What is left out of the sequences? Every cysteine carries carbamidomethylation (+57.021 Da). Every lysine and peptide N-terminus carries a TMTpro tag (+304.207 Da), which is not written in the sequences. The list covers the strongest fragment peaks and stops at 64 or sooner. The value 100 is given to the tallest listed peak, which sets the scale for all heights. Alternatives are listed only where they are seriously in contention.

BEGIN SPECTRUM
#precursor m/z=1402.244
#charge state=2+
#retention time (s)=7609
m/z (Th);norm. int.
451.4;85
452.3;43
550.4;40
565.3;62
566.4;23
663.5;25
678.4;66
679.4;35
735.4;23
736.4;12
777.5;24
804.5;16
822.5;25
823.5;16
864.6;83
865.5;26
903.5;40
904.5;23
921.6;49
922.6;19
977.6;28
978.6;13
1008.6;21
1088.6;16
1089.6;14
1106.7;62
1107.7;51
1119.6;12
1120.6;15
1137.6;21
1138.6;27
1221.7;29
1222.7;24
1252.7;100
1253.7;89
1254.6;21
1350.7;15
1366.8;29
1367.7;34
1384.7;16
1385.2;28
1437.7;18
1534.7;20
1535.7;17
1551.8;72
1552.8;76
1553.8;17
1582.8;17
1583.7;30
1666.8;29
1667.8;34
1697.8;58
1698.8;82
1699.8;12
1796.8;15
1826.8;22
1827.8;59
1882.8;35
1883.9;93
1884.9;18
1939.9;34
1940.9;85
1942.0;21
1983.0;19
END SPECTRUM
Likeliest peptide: FIIGSVSEDNSEDEISNLVK [secure, 99%]
Molecular formula: C110[13C]14H201N25[15N]4O43
Explained intensity: 71%
Neutral mass: 2802.473 Da
Residues whose order the peaks leave open: F1-I2
Matched peaks: 451.4 [y1] | 550.4 [y2] | 565.3 [b2] | 566.4 [b2 iso1] | 663.5 [y3] | 678.4 [b3] | 679.4 [b3 iso1] | 735.4 [b4] | 736.4 [b4 iso1] | 777.5 [y4] | 804.5 [b5-H2O] | 822.5 [b5] | 823.5 [b5 iso1] | 864.6 [y5] | 865.5 [y5 iso1] | 903.5 [b6-H2O] | 904.5 [b6-H2O iso1] | 921.6 [b6] | 922.6 [b6 iso1] | 977.6 [y6] | 978.6 [y6 iso1] | 1008.6 [b7] | 1088.6 [y7-H2O] | 1106.7 [y7] | 1107.7 [y7 iso1] | 1119.6 [b8-H2O] | 1137.6 [b8] | 1221.7 [y8] | 1222.7 [y8 iso1] | 1252.7 [b9] | 1253.7 [b9 iso1] | 1350.7 [y9] | 1366.8 [b10] | 1437.7 [y10] | 1534.7 [y11-NH3] | 1535.7 [y11-NH3 iso1] | 1551.8 [y11] | 1552.8 [y11 iso1] | 1582.8 [b12] | 1666.8 [y12] | 1667.8 [y12 iso1] | 1697.8 [b13] | 1826.8 [b14] | 1882.8 [y14] | 1939.9 [b15]

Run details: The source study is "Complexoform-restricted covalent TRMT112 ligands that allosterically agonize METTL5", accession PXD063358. Organism of origin: Homo sapiens. Recorded for this sample: strain: Ramos; material: cells; extract: streptavidin enrichment of probe-labelled proteins (protein-directed ABPP); method: TMT multiplex, MS3, Orbitrap; multiplexed conditions: DMSO or competitors FWG-1A, FWG-1B, FWG-2A, FWG-2B (50 µM, 3 h) followed by alkyne probes FWG-3A, FWG-3B, FWG-4A, FWG-4B (10 µM, 1 h); fraction: 07. Proteins were proteolysed with trypsin. Acquired with CID fragmentation. Expect fragment mass errors of up to 0.5 m/z.